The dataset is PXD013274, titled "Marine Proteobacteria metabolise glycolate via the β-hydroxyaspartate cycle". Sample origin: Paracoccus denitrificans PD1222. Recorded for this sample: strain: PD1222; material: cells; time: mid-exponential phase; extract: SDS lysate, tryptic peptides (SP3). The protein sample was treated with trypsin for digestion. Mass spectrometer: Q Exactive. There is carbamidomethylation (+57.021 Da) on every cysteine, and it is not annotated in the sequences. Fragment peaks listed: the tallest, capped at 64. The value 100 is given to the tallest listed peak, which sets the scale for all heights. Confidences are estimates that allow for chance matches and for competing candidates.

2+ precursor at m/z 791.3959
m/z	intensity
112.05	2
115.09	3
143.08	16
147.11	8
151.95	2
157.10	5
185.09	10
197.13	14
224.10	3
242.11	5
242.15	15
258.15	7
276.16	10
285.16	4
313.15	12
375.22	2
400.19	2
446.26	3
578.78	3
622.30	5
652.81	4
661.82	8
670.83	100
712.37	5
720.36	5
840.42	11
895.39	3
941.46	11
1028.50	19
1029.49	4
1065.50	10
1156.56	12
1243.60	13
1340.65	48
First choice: AAVPSGASTGAHEAVEK (confidence 0.99)
Precursor mass error: -1.4 ppm | Explained intensity: 93% | Cleavages seen: 12 of 16 | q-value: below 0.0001 | Protein: Enolase (eno, A1B9D2) | Location: 35-51 | Neutral mass: 1580.777 Da
Ion assignments:
mz,ion
115.09,a2
143.08,b2
147.11,y1
157.10,PS-CO internal
185.09,PS internal
197.13,VP internal
224.10,PSG-H2O internal
242.11,PSG internal
242.15,b3
258.15,y2-H2O
276.16,y2
313.15,PSGA internal
375.22,y3
400.19,PSGAS internal
446.26,y4
578.78,y12 2+
622.30,y13 2+
661.82,y14-H2O 2+
670.83,y14 2+
712.37,y6
720.36,y15 2+
840.42,y8
941.46,y9
1028.50,y10
1156.56,y12
1243.60,y13
1340.65,y14